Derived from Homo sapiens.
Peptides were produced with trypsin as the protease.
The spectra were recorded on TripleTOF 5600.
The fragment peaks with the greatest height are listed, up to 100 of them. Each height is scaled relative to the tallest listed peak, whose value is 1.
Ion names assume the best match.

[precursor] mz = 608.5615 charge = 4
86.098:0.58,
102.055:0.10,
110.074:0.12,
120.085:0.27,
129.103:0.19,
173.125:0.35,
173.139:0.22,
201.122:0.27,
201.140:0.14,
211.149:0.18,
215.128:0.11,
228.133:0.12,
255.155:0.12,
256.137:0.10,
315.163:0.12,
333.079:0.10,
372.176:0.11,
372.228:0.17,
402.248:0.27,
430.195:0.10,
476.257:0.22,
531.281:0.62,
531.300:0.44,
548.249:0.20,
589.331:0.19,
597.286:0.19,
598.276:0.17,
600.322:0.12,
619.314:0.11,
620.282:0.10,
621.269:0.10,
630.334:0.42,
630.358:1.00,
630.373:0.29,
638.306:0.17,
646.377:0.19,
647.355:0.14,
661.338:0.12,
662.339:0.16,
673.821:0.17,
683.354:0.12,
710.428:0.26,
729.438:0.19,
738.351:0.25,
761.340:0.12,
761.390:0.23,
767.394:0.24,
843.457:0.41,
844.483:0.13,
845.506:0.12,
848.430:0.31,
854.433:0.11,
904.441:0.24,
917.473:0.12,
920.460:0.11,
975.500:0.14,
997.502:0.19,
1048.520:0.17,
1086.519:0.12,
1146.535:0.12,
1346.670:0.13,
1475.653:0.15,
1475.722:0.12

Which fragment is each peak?
86.098: Imm-L/I; 102.055: Imm-E; 110.074: Imm-H; 201.122: b2; 315.163: b3; 372.176: int(LEE); 402.248: y3; 430.195: b4; 531.281: y4; 630.358: y5; 673.821: b12(2+); 729.438: y6; 738.351: b13(2+); 843.457: y7; 1086.519: b10-H2O; 1346.670: b12; 1475.722: b13

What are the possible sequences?
SINDPEHPLTLEELNVVEQVR
ID confidence: confident, 99%

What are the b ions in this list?
b2, b3, b4, b12 and b13.